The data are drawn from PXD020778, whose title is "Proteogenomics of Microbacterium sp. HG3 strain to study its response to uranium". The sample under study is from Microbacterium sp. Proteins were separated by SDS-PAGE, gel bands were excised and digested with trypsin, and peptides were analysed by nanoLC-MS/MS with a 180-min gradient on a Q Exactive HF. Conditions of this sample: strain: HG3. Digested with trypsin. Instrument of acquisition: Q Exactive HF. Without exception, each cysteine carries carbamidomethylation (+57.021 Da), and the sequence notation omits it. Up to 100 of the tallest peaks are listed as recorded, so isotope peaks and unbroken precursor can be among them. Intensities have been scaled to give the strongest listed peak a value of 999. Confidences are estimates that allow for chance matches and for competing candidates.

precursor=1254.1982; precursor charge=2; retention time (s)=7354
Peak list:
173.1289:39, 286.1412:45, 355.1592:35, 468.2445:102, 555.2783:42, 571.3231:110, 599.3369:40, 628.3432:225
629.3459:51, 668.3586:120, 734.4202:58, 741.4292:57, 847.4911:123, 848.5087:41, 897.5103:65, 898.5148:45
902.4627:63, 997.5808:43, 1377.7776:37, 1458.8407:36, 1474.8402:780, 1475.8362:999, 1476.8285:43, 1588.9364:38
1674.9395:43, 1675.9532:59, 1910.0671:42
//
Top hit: SLIDGLSFSLPPNGIVGVIGPNGVGK (highly likely)
Modified residues: none
Elemental formula: C114H187N29O34
Theoretical neutral mass: 2506.3795 Da
Bond coverage: 8 of 25
Order taken from the database: S1-L6, S7-F8, S9-L10, P12-V16, G17-V18, P21-K26
Fragment matches:
a2+	173.1289
internal IDG	286.1412
b5-H2O+	468.2445
y6+	571.3231
b6+	599.3369
y7+	628.3432
y7+ isotope	629.3459
b7-H2O+	668.3586
y8+	741.4292
y10+	897.5103
y10+ isotope	898.5148
b9-H2O+	902.4627
y15+	1377.7776
y16+	1474.8402
y16+ isotope	1475.8362
y16+ 2nd isotope	1476.8285
y18+	1674.9395
y18+ isotope	1675.9532